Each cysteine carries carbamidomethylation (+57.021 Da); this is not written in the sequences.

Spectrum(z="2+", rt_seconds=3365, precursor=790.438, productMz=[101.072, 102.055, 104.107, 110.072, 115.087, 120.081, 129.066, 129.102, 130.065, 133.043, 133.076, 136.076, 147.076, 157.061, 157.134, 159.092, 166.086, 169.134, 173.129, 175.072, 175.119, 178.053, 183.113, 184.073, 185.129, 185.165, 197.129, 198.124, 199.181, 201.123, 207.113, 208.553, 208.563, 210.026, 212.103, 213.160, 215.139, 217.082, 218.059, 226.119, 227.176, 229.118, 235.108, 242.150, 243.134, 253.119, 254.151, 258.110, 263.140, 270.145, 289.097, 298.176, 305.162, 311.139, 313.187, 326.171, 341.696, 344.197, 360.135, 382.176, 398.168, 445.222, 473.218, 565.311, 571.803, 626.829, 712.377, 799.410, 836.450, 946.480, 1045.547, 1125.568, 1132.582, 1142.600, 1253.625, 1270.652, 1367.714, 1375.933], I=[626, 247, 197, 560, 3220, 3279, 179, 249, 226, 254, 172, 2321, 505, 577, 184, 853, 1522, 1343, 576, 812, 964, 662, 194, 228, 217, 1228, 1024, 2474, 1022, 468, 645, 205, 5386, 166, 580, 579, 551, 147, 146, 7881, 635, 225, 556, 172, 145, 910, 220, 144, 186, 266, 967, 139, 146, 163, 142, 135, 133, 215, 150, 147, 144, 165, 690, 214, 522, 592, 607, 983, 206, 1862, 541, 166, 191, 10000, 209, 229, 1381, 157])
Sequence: LVPQPVFSFYLNR, 99%
Modified residues: none
Chemical formula: C77H114N18O18
Calculated monoisotopic mass: 1578.8558 Da
Share of listed intensity explained: 40%
Precursor neutral mass: 1578.861 Da
Order not shown by the fragments: L1-V2, Y10-N12
Annotation:
ion	m/z
y1	175.119
y4	565.311
y5	712.377
y6	799.410
y7	946.480
y8	1045.547
y9	1142.600
y9^2	571.803
y10	1270.652
y11	1367.714
b2	213.160
y9-NH3	1125.568
y10-NH3	1253.625
y10-H2O^2	626.829
a2	185.165
PVF internal	344.197
FSF internal	382.176
Q immonium	101.072
F immonium	120.081
Y immonium	136.076

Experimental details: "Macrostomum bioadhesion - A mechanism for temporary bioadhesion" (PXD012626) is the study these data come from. Sample origin: Macrostomum lignano. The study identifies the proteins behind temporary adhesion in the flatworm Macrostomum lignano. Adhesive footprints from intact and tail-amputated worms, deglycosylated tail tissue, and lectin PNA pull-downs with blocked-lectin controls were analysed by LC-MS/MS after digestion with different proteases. The sample: strain: DV1; material: tail tissue; extract: deglycosylated. The enzyme used for digestion was trypsin. Instrument and fragmentation method: Q Exactive, HCD.